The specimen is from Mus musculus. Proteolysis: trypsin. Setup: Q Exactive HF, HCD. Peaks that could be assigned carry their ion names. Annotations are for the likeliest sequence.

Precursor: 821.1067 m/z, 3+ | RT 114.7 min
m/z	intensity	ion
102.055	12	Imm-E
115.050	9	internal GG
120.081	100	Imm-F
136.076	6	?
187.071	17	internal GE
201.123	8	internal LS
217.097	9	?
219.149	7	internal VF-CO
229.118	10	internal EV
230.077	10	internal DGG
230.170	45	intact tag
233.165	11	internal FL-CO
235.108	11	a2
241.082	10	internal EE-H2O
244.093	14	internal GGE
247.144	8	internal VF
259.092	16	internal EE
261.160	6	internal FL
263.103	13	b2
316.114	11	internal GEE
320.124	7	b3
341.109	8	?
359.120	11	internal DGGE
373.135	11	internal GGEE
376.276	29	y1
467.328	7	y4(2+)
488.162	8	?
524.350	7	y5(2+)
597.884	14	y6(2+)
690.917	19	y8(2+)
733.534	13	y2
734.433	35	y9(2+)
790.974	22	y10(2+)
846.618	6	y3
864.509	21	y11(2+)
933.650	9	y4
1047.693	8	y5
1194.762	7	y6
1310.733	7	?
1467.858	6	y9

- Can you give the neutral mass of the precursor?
  Result 2460.298 Da; calc: (m/z − 1.00728) × 3.

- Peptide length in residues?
  The peptide is 18 residues long.

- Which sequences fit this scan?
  {"FDGGEEVFLSGEFNSLK[TMT6plex]K[TMT6plex]": "high"}

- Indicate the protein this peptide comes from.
  2,4-dienoyl-CoA reductase [(3E)-enoyl-CoA-producing], mitochondrial (Decr1, Q9CQ62), residues 299 to 316.

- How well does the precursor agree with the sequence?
  The m/z calculates to 821.1054, so the error is +1.6 ppm.

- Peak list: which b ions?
  b2 and b3.

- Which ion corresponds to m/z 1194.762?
  m/z: 1194.762 | Ion: y6 | Description: the last 6 residues (FNSLKK), charge 1+